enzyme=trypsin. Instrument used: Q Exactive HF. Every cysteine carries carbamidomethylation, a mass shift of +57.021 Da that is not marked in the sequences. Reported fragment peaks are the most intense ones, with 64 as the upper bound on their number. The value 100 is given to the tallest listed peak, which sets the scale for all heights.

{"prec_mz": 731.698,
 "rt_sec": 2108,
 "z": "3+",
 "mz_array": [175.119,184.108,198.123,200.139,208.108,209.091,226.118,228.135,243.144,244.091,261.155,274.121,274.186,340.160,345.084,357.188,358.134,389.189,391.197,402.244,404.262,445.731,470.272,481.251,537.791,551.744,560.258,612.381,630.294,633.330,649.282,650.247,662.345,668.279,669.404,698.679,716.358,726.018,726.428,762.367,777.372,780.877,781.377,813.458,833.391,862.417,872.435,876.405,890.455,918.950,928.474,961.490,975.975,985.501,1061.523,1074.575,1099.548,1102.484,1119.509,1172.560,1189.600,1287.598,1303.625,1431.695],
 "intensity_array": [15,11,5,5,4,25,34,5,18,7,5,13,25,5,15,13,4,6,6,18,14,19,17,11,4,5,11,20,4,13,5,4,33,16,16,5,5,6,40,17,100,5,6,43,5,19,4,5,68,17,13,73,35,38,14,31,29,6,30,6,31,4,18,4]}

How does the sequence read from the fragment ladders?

Charge 3+ and m/z 731.698 put the neutral mass of the precursor at 2192.072 Da.

Here is the y series, read from the C-terminus and starting from water plus a proton (19.018):
y? 404.262: +385.244 = residues left unassigned
y? 662.345: +258.083 = possibly E + E
y? 777.372: +115.027 = D
y? 890.455: +113.083 = L/I
y? 961.490: +71.035 = A
y? 1074.575: +113.085 = L/I
y? 1189.600: +115.025 = D
y? 1431.695: +242.095 = a gap that may be N + Q (this step gives no order)
The whole peptide (MH+) lies 761.38 above the last y ion, matching residues left unassigned

Beginning at a proton (1.007), read the b ions from the N-terminus:
b2 243.144: +242.137 = a gap that may be E + L/I, or K + N (this step gives no order)
b3 357.188: +114.044 = N
b4 470.272: +113.084 = L/I
b5 633.330: +163.058 = Y
b6 762.367: +129.037 = E
b7 876.405: +114.038 = N
b9 1119.509: +243.104 = a gap that may be D + K, or D + Q, or E + N, or G + W (this step gives no order)
b11 1303.625: +184.116 = a gap that may be A + L/I (this step gives no order)

Joining the ladders at b 876.405 and y 1189.600: 128.08 = Q

Sequence with mass gaps: (242.137 Da)NLYENQDLALD(258.083 Da)(385.244 Da). Read L as L or I.

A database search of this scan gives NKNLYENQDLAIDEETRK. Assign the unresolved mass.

242.137: NK, 242.138 by calculation
258.083: EE, 258.085 by calculation
385.244: TRK, 385.244 by calculation
Total: 2192.071 Da calculated, 2192.072 Da from the precursor.

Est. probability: 99%
Fragment ions: 200.139 -> internal-NL-CO, 226.118 -> b2-NH3, 228.135 -> internal-NL, 243.144 -> b2, 244.091 -> internal-EN, 340.160 -> b3-NH3, 357.188 -> b3, 358.134 -> internal-NQD, 389.189 -> y6 2+, 391.197 -> internal-NLY, 404.262 -> y3, 445.731 -> y7 2+, 470.272 -> b4, 481.251 -> y8 2+, 537.791 -> y9 2+, 551.744 -> b9-NH3 2+, 560.258 -> b9 2+, 633.330 -> b5, 662.345 -> y5, 716.358 -> y12 2+, 726.018 -> precursor-NH3 3+, 762.367 -> b6, 777.372 -> y6, 780.877 -> y13 2+, 781.377 -> y13 2+ isotope, 862.417 -> y14 2+, 872.435 -> y7-H2O, 876.405 -> b7, 890.455 -> y7, 918.950 -> y15 2+, 961.490 -> y8, 975.975 -> y16 2+, 1074.575 -> y9, 1102.484 -> b9-NH3, 1119.509 -> b9, 1172.560 -> y10-NH3, 1189.600 -> y10, 1303.625 -> b11, 1431.695 -> y12